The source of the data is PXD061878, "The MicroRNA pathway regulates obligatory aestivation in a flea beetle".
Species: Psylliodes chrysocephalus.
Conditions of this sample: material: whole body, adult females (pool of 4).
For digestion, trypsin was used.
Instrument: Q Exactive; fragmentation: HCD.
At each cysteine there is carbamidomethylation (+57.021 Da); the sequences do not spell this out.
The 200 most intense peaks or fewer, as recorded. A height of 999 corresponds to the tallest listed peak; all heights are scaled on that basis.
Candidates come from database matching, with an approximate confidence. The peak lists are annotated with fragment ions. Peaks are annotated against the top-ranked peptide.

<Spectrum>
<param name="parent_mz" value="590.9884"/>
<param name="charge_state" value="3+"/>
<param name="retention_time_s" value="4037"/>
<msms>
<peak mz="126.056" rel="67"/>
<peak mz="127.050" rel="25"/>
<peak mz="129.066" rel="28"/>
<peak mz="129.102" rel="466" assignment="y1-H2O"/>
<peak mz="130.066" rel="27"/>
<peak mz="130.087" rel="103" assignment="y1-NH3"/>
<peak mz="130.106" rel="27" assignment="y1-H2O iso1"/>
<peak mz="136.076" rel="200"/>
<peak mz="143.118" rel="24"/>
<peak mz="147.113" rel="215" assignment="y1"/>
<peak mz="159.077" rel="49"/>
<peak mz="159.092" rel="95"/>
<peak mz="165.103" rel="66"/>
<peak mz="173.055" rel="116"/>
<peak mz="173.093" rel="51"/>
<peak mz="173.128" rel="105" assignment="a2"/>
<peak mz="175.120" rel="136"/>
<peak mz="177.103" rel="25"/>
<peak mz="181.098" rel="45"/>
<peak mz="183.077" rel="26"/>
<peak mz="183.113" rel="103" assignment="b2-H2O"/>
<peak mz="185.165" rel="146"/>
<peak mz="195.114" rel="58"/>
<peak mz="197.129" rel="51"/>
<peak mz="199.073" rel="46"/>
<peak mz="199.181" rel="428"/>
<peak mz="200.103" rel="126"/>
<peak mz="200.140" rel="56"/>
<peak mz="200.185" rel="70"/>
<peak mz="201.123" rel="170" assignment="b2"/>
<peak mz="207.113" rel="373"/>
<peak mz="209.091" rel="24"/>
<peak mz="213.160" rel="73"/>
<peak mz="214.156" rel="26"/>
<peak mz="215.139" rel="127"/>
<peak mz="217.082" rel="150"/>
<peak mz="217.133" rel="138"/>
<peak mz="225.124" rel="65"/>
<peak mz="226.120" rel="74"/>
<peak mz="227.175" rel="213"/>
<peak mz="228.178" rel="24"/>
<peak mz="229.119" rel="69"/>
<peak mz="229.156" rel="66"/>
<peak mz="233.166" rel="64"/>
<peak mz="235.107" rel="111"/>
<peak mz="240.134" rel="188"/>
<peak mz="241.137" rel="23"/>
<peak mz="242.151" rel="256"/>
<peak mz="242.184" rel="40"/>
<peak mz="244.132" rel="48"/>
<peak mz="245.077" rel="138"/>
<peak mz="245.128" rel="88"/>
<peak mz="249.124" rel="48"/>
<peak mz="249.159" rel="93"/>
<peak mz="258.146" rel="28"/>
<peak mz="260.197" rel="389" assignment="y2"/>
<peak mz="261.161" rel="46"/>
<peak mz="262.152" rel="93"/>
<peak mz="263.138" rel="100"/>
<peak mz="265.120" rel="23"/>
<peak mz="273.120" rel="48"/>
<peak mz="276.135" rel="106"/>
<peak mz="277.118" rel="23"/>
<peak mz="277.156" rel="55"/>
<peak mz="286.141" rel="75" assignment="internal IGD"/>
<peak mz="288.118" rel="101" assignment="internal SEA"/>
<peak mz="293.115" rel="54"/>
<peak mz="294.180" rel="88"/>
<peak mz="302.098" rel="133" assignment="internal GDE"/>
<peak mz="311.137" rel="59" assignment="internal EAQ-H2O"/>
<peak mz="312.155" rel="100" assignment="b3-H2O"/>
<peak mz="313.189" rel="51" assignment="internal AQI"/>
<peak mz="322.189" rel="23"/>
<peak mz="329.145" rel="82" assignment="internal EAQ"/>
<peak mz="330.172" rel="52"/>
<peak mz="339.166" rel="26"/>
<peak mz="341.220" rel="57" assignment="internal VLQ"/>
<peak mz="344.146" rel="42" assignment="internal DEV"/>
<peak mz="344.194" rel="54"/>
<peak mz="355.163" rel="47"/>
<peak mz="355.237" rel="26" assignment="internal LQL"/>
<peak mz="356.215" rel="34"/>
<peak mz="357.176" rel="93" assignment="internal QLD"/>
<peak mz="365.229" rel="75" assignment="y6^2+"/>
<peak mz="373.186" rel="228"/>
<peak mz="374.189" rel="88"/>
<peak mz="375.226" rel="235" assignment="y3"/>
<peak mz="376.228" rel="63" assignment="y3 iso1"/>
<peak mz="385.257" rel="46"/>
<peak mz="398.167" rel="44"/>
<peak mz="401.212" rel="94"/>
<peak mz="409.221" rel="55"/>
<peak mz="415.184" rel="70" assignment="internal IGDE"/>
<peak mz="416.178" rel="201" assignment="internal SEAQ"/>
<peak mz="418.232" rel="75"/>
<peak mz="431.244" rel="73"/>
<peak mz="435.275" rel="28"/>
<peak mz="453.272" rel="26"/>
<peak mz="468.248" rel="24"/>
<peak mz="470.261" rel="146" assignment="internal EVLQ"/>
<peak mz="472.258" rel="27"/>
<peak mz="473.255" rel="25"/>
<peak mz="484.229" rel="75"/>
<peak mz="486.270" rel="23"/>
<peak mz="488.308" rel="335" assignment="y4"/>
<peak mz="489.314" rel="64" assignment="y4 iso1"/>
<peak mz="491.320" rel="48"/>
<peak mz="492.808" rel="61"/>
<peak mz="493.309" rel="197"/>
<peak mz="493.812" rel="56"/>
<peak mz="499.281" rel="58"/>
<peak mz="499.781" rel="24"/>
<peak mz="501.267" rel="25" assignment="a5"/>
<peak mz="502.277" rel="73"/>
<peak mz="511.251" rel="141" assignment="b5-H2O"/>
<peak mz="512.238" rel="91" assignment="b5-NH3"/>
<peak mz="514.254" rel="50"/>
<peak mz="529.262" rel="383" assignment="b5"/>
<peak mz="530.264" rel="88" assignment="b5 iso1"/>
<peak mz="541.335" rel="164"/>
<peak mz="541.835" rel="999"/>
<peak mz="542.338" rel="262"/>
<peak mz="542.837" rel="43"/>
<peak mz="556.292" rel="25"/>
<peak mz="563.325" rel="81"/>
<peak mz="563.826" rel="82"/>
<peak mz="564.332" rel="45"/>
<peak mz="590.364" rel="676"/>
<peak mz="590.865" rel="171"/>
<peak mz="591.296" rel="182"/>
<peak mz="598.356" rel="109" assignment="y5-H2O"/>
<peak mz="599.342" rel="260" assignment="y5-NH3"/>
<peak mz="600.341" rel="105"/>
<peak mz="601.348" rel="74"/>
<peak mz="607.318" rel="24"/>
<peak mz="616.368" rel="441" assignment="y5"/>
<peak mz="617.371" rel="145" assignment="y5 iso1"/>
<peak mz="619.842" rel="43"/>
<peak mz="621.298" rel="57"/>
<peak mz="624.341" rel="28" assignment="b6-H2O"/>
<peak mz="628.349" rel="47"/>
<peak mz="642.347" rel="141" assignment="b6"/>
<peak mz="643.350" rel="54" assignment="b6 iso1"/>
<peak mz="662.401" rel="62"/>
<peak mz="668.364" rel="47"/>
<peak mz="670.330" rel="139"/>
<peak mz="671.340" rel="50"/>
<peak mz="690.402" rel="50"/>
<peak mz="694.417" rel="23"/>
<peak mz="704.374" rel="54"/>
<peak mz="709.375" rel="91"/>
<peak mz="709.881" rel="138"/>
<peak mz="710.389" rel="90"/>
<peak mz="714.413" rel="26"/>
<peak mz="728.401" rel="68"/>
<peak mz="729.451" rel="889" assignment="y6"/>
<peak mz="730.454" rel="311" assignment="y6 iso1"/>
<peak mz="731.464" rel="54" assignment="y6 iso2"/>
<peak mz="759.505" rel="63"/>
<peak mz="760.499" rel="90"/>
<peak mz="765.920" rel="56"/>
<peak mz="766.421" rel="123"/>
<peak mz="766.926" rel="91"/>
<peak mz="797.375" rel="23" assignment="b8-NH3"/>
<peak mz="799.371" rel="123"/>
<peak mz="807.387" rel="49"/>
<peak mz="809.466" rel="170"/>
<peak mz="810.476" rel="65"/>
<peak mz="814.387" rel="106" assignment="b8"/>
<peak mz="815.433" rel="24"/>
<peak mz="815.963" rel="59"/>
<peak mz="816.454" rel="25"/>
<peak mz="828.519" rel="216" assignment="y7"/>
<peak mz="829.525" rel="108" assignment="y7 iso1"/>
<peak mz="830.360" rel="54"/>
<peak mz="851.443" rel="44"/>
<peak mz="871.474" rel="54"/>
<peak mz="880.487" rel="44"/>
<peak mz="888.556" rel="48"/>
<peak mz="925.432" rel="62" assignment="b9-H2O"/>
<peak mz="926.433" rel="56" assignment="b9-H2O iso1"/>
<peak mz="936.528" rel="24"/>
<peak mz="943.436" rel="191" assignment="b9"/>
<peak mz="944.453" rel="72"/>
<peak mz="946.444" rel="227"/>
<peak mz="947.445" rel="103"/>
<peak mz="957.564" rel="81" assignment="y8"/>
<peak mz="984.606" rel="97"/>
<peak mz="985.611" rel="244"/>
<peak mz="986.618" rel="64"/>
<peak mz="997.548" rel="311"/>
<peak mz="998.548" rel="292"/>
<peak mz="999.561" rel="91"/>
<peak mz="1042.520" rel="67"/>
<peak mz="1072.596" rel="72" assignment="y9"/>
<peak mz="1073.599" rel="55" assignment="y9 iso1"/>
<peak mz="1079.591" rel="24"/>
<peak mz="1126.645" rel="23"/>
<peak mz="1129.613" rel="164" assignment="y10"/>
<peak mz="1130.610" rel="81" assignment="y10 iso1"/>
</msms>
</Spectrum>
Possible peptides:
- ISEAQIGDEVLQLDLK [0.99]
Calculated monoisotopic mass: 1769.9411 Da
Mass error: +1.3 ppm
Intensity explained: 37%
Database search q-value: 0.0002
Protein: Ubiquitin-like domain-containing protein (PSYICH_LOCUS4333, A0A9P0GA22)
Measured neutral mass: 1769.943 Da
Likely also present: LIEPFQVLYEKPGELVAHFK [z=4] - 227.175 -> b2, 294.180 -> y2, 356.215 -> b3, 453.272 -> b4, 502.277 -> y4, 600.341 -> b5, 601.348 -> y5, 728.401 -> b6, 997.548 -> y9